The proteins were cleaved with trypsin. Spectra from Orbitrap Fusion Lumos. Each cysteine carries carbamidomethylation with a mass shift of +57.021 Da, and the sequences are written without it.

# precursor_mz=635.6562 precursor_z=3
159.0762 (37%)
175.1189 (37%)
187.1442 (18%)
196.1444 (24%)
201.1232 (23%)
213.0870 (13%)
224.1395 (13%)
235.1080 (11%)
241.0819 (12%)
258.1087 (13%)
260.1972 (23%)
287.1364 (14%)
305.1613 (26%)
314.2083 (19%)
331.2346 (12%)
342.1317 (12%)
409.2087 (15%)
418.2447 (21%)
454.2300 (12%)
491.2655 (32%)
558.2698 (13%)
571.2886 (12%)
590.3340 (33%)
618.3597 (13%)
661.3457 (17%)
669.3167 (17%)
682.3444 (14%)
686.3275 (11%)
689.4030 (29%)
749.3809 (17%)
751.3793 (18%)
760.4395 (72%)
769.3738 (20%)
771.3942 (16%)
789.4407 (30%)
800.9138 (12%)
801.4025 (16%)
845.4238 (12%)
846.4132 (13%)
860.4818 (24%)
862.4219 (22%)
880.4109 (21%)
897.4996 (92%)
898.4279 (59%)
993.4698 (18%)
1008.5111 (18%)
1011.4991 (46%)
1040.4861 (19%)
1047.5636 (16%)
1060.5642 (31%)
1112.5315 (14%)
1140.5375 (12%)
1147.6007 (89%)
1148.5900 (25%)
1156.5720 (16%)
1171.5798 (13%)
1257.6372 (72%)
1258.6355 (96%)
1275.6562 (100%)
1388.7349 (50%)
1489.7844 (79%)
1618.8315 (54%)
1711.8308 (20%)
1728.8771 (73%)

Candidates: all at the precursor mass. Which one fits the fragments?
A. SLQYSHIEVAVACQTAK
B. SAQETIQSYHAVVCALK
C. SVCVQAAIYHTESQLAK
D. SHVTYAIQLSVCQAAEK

Option B.

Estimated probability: 99%
Assigned peaks: 260.1972 -> y2+, 331.2346 -> y3+, 491.2655 -> y4+, 590.3340 -> y5+, 689.4030 -> y6+, 760.4395 -> y7+, 897.4996 -> y8+, 1060.5642 -> y9+, 1147.6007 -> y10+, 1275.6562 -> y11+, 1388.7349 -> y12+, 1489.7844 -> y13+, 1618.8315 -> y14+, 159.0762 -> b2+, 287.1364 -> b3+, 314.2083 -> y3-NH3+, 1257.6372 -> y11-H2O+, 1258.6355 -> y11-NH3+, 800.9138 -> y14-H2O++, 801.4025 -> y14-NH3++, 1728.8771 -> y15-H2O+, 258.1087 -> int(QE)